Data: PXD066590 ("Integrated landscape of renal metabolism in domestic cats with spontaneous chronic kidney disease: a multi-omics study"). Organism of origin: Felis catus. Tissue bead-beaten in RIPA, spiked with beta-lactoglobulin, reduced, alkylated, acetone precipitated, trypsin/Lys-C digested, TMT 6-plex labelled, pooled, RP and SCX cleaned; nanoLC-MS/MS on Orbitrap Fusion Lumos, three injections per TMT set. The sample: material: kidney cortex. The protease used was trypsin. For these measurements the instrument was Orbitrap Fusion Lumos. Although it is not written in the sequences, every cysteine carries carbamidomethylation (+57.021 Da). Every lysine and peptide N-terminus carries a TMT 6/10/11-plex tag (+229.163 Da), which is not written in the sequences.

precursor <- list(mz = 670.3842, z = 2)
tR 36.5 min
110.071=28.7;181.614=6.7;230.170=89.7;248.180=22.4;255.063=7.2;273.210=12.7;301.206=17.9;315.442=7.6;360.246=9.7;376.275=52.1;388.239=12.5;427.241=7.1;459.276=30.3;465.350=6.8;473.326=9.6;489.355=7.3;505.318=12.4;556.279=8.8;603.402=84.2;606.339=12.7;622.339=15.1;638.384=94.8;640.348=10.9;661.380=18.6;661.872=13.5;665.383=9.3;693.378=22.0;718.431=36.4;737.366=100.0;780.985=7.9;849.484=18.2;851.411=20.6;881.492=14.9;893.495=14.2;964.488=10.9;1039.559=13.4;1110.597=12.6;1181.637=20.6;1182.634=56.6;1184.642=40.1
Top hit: ASAYN[Deamidated]NLK (very high)
Modifications: deamidation on N5 | Molecular formula: C54[13C]8H100N12[15N]2O18 | Monoisotopic mass: 1338.7549 Da | Precursor mass error: -0.8 ppm | Explained intensity: 56% | Backbone bonds with an ion: 7 of 7 | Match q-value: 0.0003 | Source protein: V-type proton ATPase subunit C (ATP6V1C1, A0ABI7Y5Y2) | Location: 140-147 | Precursor neutral mass: 1338.754 Da
Peak assignments:
ion	m/z
b(5)	737.366
whole tag	230.170
y(3)	603.402
y(1)	376.275
y(4)	718.431
b(3)	459.276
b(6)	851.411
precursor-H2O^2	661.380
b(1)	301.206
b(4)	622.339
y(5)	881.492
precursor-NH3^2	661.872
y(7)	1039.559
a(1)	273.210
b(2)	388.239
b(7)	964.488
a(2)	360.246
y(2)	489.355